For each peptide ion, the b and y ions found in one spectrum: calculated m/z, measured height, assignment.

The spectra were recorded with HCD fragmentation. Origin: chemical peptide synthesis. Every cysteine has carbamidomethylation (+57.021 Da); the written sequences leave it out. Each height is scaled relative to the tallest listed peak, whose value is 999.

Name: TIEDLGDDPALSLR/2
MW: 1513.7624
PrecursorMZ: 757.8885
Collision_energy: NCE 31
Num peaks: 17
175.119 173 y1
215.139 611 b2
288.203 57 y2
344.182 104 b3
375.235 226 y3
459.209 304 b4
488.319 43 y4
528.788 55 y10++
559.356 30 y5
572.293 71 b5
656.409 999 y6
771.436 277 y7
886.463 193 y8
943.484 913 y9
1056.568 280 y10
1171.595 290 y11
1300.638 503 y12

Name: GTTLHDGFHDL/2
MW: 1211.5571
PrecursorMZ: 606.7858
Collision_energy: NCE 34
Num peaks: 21
132.102 109 y1
159.076 184 b2
247.129 262 y2
260.124 216 b3
384.188 611 y3
420.685 591 y7++
477.227 200 y8++
483.725 242 b9++
510.267 148 b5
527.751 190 y9++
531.256 69 y4
541.239 506 b10++
578.275 73 y10++
588.278 486 y5
625.294 164 b6
682.315 114 b7
703.305 623 y6
829.384 454 b8
840.363 999 y7
953.448 246 y8
1054.495 154 y9

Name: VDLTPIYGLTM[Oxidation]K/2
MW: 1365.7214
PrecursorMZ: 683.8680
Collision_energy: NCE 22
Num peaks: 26
147.113 11 y1
215.103 115 b2
294.148 14 y2
328.187 275 b3
395.196 46 y3
421.228 1 y7++
429.234 698 b4
469.754 326 y8++
508.280 19 y4
520.278 106 y9++
526.287 11 b5
565.301 92 y5
576.820 55 y10++
634.334 10 y11++
639.371 27 b6
728.365 77 y6
802.435 24 b7
841.449 20 y7
859.456 5 b8
938.502 999 y8
972.540 11 b9
1039.549 119 y9
1073.588 2 b10
1152.633 40 y10
1220.623 3 b11
1267.660 15 y11

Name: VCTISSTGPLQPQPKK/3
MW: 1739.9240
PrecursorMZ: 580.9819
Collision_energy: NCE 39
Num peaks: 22
147.113 126 y1
260.106 268 b2
275.208 90 y2
299.190 39 y5++
361.154 116 b3
372.261 999 y3
468.287 54 y8++
474.238 20 b4
496.798 54 y9++
500.319 34 y4
590.838 13 y11++
597.372 987 y5
634.354 38 y12++
725.430 35 y6
806.371 17 b8
838.515 81 y7
935.567 211 y8
992.589 262 y9
1093.636 72 y10
1180.668 71 y11
1267.700 195 y12
1380.785 24 y13

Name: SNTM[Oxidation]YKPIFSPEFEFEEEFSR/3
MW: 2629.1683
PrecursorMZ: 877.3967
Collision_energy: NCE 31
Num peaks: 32
175.119 173 y1
202.082 177 b2
262.151 166 y2
303.130 115 b3
409.219 274 y3
450.165 142 b4
476.234 23 b8++
538.262 304 y4
593.284 25 b10++
613.229 138 b5
641.810 15 b11++
667.305 548 y5
706.332 49 b12++
723.315 189 y11++
741.324 48 b6
766.831 21 y12++
796.347 579 y6
838.376 29 b7
943.416 999 y7
951.460 95 b8
1009.481 21 y16++
1072.458 539 y8
1098.529 86 b9
1185.561 144 b10
1219.527 634 y9
1348.569 204 y10
1411.656 56 b12
1445.622 327 y11
1532.654 79 y12
1558.725 14 b13
1679.722 19 y13
1889.859 21 y15

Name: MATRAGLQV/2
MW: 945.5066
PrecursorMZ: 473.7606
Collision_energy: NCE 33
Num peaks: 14
118.086 213 y1
203.085 178 b2
246.145 76 y2
294.650 25 b6++
304.133 14 b3
351.192 29 b7++
460.234 116 b4
531.271 35 b5
588.292 373 b6
643.389 51 y6
701.376 999 b7
744.436 503 y7
815.473 535 y8
829.435 386 b8